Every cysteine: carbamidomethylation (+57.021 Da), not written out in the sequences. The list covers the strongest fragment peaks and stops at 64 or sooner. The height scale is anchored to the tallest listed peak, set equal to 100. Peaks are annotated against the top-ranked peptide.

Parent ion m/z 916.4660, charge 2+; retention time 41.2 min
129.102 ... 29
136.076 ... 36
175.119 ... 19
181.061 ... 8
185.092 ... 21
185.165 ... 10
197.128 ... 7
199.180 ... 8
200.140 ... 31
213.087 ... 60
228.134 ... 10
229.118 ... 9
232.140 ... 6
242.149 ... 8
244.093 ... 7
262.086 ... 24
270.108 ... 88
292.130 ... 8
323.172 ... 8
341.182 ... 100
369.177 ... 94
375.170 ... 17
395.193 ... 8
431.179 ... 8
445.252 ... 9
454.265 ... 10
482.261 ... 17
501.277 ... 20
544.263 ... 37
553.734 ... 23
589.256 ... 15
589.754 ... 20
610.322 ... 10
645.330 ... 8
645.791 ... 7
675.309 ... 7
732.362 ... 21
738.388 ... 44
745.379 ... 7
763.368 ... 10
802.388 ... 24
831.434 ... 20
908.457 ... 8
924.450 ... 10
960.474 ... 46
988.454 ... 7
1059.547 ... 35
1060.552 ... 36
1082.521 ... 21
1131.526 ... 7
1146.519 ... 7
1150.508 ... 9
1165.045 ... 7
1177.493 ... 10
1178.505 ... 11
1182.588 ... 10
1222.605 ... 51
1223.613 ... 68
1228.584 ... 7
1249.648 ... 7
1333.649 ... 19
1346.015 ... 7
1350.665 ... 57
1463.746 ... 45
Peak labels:
175.119,y1
232.140,y2
445.252,y4
645.330,y6
732.362,y7
831.434,y8
960.474,y9
1059.547,y10
1222.605,y11
1350.665,y12
1463.746,y13
213.087,b2
270.108,b3
369.177,b4
482.261,b5
610.322,b6
1333.649,y12-NH3
185.092,a2
341.182,a4
454.265,a5
229.118,VE internal
242.149,IQ internal
244.093,EN internal
292.130,QY internal
136.076,immonium Y
1060.552,y10 M+1
1223.613,y11 M+1
Likeliest peptide: PDGVIQYVEVSAENVGR (0.99)
Modified residues: none | Precursor error: +3.4 ppm | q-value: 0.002 | Protein match: Alkyl hydroperoxide reductase C (Cthe_1965, A3DGV4) | Order not shown by the fragments: P1-D2, A12-E13, N14-V15

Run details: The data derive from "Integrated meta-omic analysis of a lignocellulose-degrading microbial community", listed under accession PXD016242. Conditions of this sample: organism: SEM1b microbial consortium (Ruminiclostridium thermocellum, Coprothermobacter proteolyticus, Methanothermobacter thermautotrophicus and others); material: cells from culture; medium: spruce cellulose medium; time: 13 h. Proteolysis was carried out with trypsin. The spectra come from Q Exactive, and fragmentation was by HCD.